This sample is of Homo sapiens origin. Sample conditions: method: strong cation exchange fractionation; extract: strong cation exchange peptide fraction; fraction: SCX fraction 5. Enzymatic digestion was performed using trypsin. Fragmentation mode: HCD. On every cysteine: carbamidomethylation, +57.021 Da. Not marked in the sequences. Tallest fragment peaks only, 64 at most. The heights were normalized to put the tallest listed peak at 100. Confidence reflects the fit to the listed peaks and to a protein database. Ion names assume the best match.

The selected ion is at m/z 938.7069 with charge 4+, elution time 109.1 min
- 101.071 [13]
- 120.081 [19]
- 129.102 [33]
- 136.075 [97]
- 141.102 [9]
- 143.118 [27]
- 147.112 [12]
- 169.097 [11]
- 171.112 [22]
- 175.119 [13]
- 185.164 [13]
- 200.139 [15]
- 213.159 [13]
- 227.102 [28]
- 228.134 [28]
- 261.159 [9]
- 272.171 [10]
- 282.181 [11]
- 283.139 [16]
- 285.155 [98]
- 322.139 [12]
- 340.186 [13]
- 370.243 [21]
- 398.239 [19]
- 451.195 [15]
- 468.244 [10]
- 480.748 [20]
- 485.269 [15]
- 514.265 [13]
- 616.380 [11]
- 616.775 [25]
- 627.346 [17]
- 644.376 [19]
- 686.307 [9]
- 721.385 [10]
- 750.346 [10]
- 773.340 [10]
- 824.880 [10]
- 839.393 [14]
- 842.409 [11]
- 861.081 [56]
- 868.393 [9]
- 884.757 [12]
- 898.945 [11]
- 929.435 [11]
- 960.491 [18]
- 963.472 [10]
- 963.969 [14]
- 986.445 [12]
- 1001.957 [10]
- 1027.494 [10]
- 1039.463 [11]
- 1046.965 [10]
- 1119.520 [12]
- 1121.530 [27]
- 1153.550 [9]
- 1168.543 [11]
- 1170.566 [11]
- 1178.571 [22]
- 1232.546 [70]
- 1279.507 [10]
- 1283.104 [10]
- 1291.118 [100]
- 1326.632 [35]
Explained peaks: 1291.118 [y23++], 285.155 [b3+], 861.081 [y23+++], 1326.632 [y24++], 129.102 [y1-H2O+], 228.134 [int. IN], 227.102 [int. PE], 1121.530 [y20++], 143.118 [a2+], 171.112 [b2+], 370.243 [a4+], 480.748 [y8++], 398.239 [b4+], 960.491 [y8+], 485.269 [b5+], 200.139 [int. IN-CO], 963.969 [y17++ M+1], 340.186 [int. PEI], 101.071 [imm(Q)], 884.757 [y24+++], 147.112 [y1+], 986.445 [b10+], 898.945 [y16++], 1170.566 [b12+], 169.097 [int. AP], 842.409 [y15++], 282.181 [int. LAP], 963.472 [y17++], 750.346 [y13++], 468.244 [b5-NH3+], 1027.494 [y18++], 1153.550 [b12-NH3+], 141.102 [int. AP-CO]
Peptide: GINLSSGDQNLAPEIGMQEIALHSGEEPHAEEHLK as its M+1 isotope
Confidence: 0.90
Chemical formula: C159H252N46O57S; Theoretical neutral mass: 3749.7955 Da; Bond coverage: 15 of 34; Source protein: Protein SON (SON, P18583); Residues: 1486-1520; Taxon: Homo sapiens; Neutral mass: 3750.798 Da (M+1 peak); Order not shown by the fragments: G1-I2, S6-N10, P13-I15, G16-M17, A21-L22, H23-E27, P28-L34